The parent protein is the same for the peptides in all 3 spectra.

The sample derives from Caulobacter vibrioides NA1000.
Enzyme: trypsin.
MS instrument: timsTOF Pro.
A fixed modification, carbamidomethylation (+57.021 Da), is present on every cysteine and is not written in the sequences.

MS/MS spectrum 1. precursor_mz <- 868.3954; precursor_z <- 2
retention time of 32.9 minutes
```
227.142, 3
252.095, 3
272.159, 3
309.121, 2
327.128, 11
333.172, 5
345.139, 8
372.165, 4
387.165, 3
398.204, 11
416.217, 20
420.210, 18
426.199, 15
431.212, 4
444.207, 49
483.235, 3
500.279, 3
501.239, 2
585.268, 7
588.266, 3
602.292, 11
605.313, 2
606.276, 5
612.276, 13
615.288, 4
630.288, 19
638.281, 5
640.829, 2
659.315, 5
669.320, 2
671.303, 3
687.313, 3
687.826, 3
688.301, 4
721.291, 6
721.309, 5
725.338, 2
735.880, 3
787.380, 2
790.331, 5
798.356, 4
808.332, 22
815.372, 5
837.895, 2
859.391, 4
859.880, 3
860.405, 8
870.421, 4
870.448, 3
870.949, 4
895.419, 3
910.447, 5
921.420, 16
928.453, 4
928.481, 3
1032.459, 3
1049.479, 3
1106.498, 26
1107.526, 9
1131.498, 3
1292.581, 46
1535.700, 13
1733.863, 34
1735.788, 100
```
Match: EASGVWGQLSDGESEGK (99%)
Matched peaks: 333.172 is y3 | 420.210 is y4 | 606.276 is y6 | 721.291 is y7 | 808.332 is y8 | 921.420 is y9 | 1049.479 is y10 | 1106.498 is y11 | 1292.581 is y12 | 1535.700 is y15 | 345.139 is b4 | 444.207 is b5 | 630.288 is b6 | 687.313 is b7 | 815.372 is b8 | 928.453 is b9 | 588.266 is y6-H2O | 790.331 is y8-H2O | 1032.459 is y10-NH3 | 638.281 is y12-NH3++ | 327.128 is b4-H2O | 426.199 is b5-H2O | 612.276 is b6-H2O | 798.356 is b8-NH3 | 910.447 is b9-H2O | 416.217 is a5 | 602.292 is a6 | 659.315 is a7 | 787.380 is a8 | 859.391 is prec-H2O++ | 859.880 is prec-NH3++ | 1735.788 is prec | 372.165 is int(WGQ)

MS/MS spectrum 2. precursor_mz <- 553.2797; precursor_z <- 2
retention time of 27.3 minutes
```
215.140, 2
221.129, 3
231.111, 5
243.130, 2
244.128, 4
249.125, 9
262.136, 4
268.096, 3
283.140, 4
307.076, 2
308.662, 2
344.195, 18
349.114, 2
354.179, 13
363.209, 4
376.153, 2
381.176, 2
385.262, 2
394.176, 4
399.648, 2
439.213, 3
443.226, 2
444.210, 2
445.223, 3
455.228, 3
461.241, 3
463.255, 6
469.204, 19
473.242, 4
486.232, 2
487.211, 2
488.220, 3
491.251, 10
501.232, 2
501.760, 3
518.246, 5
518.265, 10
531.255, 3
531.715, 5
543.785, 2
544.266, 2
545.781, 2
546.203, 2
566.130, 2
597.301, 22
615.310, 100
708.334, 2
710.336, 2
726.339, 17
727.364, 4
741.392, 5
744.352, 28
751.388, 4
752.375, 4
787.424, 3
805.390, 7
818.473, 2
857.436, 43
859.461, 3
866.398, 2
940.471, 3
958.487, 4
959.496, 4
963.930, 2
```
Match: FTLEPGQADK (99%)
Matched peaks: 262.136 is y2 | 461.241 is y4 | 518.265 is y5 | 615.310 is y6 | 744.352 is y7 | 857.436 is y8 | 958.487 is y9 | 249.125 is b2 | 491.251 is b4 | 244.128 is y2-H2O | 443.226 is y4-H2O | 444.210 is y4-NH3 | 501.232 is y5-NH3 | 597.301 is y6-H2O | 726.339 is y7-H2O | 940.471 is y9-H2O | 231.111 is b2-H2O | 344.195 is b3-H2O | 473.242 is b4-H2O | 221.129 is a2 | 463.255 is a4 | 215.140 is int(TL) | 283.140 is int(PGQ) | 354.179 is int(PGQA) | 469.204 is int(PGQAD) | 959.496 is y9 isotope

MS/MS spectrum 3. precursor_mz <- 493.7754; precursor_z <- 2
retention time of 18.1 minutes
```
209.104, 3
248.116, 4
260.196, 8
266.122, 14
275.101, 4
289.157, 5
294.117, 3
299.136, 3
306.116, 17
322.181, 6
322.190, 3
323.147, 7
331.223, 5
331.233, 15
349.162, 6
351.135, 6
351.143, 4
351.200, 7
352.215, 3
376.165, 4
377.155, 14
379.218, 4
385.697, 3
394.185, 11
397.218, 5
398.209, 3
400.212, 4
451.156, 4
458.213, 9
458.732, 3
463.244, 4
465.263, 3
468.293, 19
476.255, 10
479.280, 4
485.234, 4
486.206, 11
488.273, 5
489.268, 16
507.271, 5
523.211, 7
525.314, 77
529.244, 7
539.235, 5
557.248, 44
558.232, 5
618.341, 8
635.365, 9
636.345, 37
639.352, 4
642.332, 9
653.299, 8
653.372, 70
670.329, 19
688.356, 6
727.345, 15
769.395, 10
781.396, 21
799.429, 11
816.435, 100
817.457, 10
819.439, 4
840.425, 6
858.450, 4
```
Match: GIYQGHALK (99%)
Matched peaks: 260.196 is y2 | 331.233 is y3 | 468.293 is y4 | 525.314 is y5 | 653.372 is y6 | 816.435 is y7 | 465.263 is y8++ | 727.345 is b7 | 636.345 is y6-NH3 | 400.212 is y7-NH3++ | 209.104 is int(HA) | 322.190 is int(HAL) | 323.147 is int(QGH) | 394.185 is int(QGHA) | 486.206 is int(YQGH)

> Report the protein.
DUF3052 domain-containing protein (CCNA_02657, A0A0H3CB58).

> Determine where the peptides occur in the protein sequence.
EASGVWGQLSDGESEGK (4-20), GIYQGHALK (36-44), FTLEPGQADK (61-70).

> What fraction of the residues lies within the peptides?
That is 36 of 198 residues, so 18%.